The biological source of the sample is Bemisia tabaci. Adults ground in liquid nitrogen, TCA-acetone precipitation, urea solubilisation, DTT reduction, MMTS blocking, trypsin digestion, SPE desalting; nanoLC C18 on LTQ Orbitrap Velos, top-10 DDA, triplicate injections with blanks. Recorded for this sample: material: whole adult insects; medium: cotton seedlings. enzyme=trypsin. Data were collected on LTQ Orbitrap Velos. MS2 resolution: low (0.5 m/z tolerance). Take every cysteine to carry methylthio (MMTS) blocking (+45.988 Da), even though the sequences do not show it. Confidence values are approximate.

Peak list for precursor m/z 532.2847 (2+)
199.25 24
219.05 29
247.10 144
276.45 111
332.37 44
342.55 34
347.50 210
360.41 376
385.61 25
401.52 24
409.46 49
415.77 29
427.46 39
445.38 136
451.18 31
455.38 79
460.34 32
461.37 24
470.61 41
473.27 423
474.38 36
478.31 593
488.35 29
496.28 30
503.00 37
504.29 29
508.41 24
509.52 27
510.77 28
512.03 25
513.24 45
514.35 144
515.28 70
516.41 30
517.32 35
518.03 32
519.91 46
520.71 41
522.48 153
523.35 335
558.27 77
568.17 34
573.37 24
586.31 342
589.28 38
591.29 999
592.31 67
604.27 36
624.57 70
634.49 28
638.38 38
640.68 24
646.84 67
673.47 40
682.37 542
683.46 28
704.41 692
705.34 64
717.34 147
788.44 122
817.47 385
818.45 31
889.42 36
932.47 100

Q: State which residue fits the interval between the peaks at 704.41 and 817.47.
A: Measured gap 113.06 versus residue mass 113.08: a match to leucine or isoleucine (L/I).

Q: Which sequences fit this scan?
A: MDIIIMATR (prob. 99%)

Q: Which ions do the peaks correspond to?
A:
* 219.05 = a2
* 247.10 = b2
* 460.34 = y4-H2O
* 473.27 = b4
* 474.38 = b4 isotope
* 478.31 = y4
* 523.35 = prec-H2O²⁺
* 573.37 = y5-H2O
* 586.31 = b5
* 591.29 = y5
* 592.31 = y5 isotope
* 704.41 = y6
* 705.34 = y6 isotope
* 717.34 = b6
* 788.44 = b7
* 817.47 = y7
* 818.45 = y7 isotope
* 889.42 = b8
* 932.47 = y8

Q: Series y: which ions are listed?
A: y4, y5, y6, y7 and y8.

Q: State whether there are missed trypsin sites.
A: No missed sites.